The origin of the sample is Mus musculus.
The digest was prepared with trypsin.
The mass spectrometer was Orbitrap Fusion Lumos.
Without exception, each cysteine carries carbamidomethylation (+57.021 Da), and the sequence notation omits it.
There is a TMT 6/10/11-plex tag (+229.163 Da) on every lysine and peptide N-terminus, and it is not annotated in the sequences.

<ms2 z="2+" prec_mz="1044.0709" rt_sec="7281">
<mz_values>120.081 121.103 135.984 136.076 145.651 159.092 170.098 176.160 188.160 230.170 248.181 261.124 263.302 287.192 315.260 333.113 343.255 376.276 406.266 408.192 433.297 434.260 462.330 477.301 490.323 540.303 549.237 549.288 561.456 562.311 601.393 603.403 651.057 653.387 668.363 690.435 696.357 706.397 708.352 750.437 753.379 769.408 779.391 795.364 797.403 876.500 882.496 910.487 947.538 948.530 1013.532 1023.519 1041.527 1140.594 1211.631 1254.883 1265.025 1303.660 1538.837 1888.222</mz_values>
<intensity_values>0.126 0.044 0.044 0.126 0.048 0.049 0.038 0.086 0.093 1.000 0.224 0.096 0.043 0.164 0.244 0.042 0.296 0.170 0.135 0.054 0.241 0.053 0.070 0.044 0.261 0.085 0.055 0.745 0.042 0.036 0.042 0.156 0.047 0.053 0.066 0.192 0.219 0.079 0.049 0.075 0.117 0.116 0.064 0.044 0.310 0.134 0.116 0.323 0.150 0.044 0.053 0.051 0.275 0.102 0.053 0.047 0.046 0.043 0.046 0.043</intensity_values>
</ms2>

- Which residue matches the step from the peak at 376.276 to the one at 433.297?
  Here the gap is 57.021, a match for glycine (G) with its residue mass of 57.021.

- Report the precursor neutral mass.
  (m/z − 1.00728) × 2 = 2086.127 Da.

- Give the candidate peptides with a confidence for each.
  1. GFDFTLMVAGESGLGK 99%

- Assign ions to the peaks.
  - 120.08: Imm-F
- 230.17: cleaved tag
- 287.19: b1
- 376.28: y1
- 406.27: a2
- 433.30: y2
- 434.26: b2
- 549.29: b3
- 603.40: y4
- 668.36: a4
- 690.44: y5
- 696.36: b4
- 769.41: a5
- 779.39: b5-H2O
- 797.40: b5
- 876.50: y7
- 882.50: a6
- 910.49: b6
- 947.54: y8
- 1013.53: a7
- 1023.52: b7-H2O
- 1041.53: b7
- 1140.59: b8
- 1211.63: b9
- 1538.84: y13

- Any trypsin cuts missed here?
  None were missed.

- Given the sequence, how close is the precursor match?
  That is an error of +4.7 ppm, since the calculated m/z is 1044.0660.

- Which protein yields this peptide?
  Septin-4 (Septin4, P28661), residues 142 to 157 (other genes whose proteins hold it: 3).

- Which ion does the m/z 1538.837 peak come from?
  Assignment for m/z 1538.837: y13, i.e. the last 13 residues (FTLMVAGESGLGK), charge 1+.